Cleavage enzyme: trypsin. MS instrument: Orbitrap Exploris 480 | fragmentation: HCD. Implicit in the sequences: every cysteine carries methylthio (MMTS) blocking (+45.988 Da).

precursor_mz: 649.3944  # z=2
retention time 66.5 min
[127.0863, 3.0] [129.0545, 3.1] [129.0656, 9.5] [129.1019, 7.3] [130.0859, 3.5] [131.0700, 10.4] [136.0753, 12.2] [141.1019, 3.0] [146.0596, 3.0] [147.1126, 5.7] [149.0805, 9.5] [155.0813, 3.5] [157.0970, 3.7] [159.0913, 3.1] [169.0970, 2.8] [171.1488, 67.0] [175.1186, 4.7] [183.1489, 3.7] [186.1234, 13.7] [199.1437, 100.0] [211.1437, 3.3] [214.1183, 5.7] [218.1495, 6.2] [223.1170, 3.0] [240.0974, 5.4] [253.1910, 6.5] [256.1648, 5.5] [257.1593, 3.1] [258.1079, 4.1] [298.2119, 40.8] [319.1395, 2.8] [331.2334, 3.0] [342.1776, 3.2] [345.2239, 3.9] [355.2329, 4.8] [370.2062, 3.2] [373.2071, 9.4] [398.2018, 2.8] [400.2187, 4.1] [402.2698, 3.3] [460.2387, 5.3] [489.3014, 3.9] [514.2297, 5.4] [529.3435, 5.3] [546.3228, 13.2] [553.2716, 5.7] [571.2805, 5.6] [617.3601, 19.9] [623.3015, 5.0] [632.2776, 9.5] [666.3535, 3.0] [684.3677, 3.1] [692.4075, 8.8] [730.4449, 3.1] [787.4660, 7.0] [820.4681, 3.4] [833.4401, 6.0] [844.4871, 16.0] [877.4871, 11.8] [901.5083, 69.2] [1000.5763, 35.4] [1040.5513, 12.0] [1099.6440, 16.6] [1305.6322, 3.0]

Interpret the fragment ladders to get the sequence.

Neutral precursor mass: 1296.774 Da, from m/z 649.3944 at charge 2+.

For the y series, read from the C-terminus and start from water plus a proton (19.018):
y1 147.1126: +128.0948 = K
y2 218.1495: +71.0369 = A
y3 331.2334: +113.0839 = L/I
y4 402.2698: +71.0364 = A
y5 489.3014: +87.0316 = S
y6 546.3228: +57.0214 = G
y7 617.3601: +71.0373 = A
y8 730.4449: +113.0848 = L/I
y9 787.4660: +57.0211 = G
y10 844.4871: +57.0211 = G
y11 901.5083: +57.0212 = G
y12 1000.5763: +99.0680 = V
y13 1099.6440: +99.0677 = V
Final y -> MH+: 198.14 = perhaps V + V

The b series goes from the N-terminus, and its starting value is a proton (1.007):
b2 199.1437: +198.1364 = perhaps V + V
b3 298.2119: +99.0682 = V

Together the steps give [198.1364 Da]VVGGGLAGSALAK, with each open stretch written as its mass. Any L could be I.

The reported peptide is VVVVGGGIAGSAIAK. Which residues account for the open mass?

Gap 198.1364 -> VV (198.137)
Calculated mass 1296.777 Da; observed 1296.774 Da.

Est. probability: 0.99
Explained peaks: 147.1126 (y1) | 218.1495 (y2) | 331.2334 (y3) | 402.2698 (y4) | 489.3014 (y5) | 546.3228 (y6) | 617.3601 (y7) | 730.4449 (y8) | 787.4660 (y9) | 844.4871 (y10) | 901.5083 (y11) | 1000.5763 (y12) | 1099.6440 (y13) | 199.1437 (b2) | 298.2119 (b3) | 129.1019 (y1-H2O) | 130.0859 (y1-NH3) | 171.1488 (a2) | 129.0656 (int AG) | 157.0970 (int VG) | 214.1183 (int VGG) | 256.1648 (int VVG) | 355.2329 (int VVVG)